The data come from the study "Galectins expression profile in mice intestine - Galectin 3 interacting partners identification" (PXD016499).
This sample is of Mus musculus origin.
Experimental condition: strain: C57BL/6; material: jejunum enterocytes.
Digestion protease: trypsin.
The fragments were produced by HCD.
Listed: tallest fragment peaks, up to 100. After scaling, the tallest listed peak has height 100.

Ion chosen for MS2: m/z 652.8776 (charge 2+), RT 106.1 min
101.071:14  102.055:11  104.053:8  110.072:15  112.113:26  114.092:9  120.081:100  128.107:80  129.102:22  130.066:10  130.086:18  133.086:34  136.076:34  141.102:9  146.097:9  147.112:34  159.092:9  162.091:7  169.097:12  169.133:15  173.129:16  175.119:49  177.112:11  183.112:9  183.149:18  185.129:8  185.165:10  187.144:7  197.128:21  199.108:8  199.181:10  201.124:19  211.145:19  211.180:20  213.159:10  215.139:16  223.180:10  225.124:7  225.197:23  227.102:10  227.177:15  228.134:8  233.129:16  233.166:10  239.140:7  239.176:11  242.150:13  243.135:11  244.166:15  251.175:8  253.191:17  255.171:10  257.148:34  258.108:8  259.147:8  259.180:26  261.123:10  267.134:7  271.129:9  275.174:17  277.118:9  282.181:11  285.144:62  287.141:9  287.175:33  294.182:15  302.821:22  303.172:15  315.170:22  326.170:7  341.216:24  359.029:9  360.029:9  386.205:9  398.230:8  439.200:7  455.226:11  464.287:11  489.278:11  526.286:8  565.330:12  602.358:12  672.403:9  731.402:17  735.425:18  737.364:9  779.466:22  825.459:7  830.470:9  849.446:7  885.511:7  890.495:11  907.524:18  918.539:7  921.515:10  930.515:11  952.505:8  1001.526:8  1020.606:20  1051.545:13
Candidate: (+42.01)-IEIQTLTGLFK (favoured)
Annotation:
101.07: imm(Q)
102.06: imm(E)
120.08: imm(F)
128.11: a1
129.10: y1-H2O
130.09: y1-NH3
147.11: y1
257.15: a2
267.13: b2-H2O
285.14: b2
294.18: y2
398.23: b3
464.29: y4
526.29: b4
565.33: y5
779.47: y7
890.50: y8-NH3
907.52: y8
1020.61: y9